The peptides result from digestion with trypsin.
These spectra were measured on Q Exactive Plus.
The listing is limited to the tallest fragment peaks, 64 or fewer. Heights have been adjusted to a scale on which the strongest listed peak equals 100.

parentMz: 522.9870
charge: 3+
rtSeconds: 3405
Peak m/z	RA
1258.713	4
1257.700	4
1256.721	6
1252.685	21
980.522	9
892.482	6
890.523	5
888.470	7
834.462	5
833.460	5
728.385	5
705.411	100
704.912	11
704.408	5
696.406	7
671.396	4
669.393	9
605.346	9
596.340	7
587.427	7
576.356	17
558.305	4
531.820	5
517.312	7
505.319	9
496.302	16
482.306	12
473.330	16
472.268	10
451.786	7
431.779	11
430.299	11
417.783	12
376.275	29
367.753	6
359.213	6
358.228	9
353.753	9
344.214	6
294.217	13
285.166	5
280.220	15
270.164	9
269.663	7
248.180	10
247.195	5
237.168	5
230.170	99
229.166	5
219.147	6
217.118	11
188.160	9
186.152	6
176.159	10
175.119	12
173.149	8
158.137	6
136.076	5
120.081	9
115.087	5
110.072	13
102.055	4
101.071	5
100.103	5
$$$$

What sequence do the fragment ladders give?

Since the precursor at m/z 522.9870 has charge 3+, its neutral mass is 1565.939 Da.

The y series is read from the C-terminus and starts from water plus a proton (19.018):
y1 376.275: +357.257 = K(+229.16)
y2 505.319: +129.044 = E
y3 576.356: +71.037 = A
y5 833.460: +257.104 = maybe A + W, or E + Q; order not shown
y6 980.522: +147.062 = F
MH+ minus the last y ion: 586.42 = K(+229.16) with the terminal +229.16

These singly charged ions give only part of the sequence: [+229.1629]-K[+229.1629]F(257.104 Da)AEK[+229.1629].

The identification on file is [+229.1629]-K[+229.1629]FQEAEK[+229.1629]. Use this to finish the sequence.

257.104 Da is QE, whose residues add up to 257.101.
Whole peptide: calculated 1565.939 Da, measured 1565.939.

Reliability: 98%
Matched peaks:
101.07 → imm. Q
102.06 → imm. E
120.08 → imm. F
230.17 → tag ion
294.22 → b1^2
367.75 → b2^2
376.28 → y1
431.78 → b3^2
496.30 → b4^2
505.32 → y2
517.31 → precursor-17^3
531.82 → b5^2
576.36 → y3
587.43 → b1
596.34 → b6^2
833.46 → y5
834.46 → y5 iso1
980.52 → y6